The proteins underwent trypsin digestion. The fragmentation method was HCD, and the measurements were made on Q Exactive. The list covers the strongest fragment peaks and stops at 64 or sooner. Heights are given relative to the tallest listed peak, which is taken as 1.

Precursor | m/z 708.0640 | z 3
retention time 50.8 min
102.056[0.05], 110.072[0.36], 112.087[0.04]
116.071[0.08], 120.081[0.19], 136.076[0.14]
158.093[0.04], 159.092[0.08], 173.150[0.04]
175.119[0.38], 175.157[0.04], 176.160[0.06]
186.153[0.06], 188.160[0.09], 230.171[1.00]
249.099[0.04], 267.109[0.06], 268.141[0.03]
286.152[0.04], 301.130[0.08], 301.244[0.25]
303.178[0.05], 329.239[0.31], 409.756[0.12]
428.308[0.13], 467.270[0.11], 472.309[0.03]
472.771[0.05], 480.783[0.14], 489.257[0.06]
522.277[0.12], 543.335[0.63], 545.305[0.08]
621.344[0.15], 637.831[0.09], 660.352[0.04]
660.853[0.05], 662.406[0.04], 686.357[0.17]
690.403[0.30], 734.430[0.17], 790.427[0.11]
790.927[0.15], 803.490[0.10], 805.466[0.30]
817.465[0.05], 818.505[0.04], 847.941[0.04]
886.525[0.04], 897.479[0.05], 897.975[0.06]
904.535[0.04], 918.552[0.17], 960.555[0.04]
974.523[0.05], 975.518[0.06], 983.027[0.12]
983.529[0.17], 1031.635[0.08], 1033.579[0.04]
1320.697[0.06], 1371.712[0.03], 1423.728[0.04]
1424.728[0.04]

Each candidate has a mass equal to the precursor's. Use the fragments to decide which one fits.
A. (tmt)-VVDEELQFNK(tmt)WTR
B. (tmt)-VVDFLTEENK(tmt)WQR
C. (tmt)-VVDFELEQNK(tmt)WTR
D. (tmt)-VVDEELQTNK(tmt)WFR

It is B, (tmt)-VVDFLTEENK(tmt)WQR. How many b and y ions match? 9 for A, 18 for B, 10 for C and 8 for D.

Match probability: 99%
Fragment matches:
y(1) 175.119
y(2) 303.178
y(3) 489.257
y(5) 960.555
y(5)++ 480.783
y(6)++ 545.305
y(8)++ 660.352
y(10)++ 790.427
y(11)++ 847.941
y(12)++ 897.479
b(1) 329.239
b(2) 428.308
b(3) 543.335
b(4) 690.403
b(5) 803.490
b(6) 904.535
b(7) 1033.579
b(10)++ 817.465
y(1)-NH3 158.093
y(2)-NH3 286.152
b(6)-H2O 886.525
a(1) 301.244
a(4) 662.406
internal NK(tmt) 472.309
E immonium 102.056
R-NH3 immonium 112.087
F immonium 120.081
W immonium 159.092
tag ion 230.171
y(8)++ M+1 660.853
y(10)++ M+1 790.927
y(12)++ M+1 897.975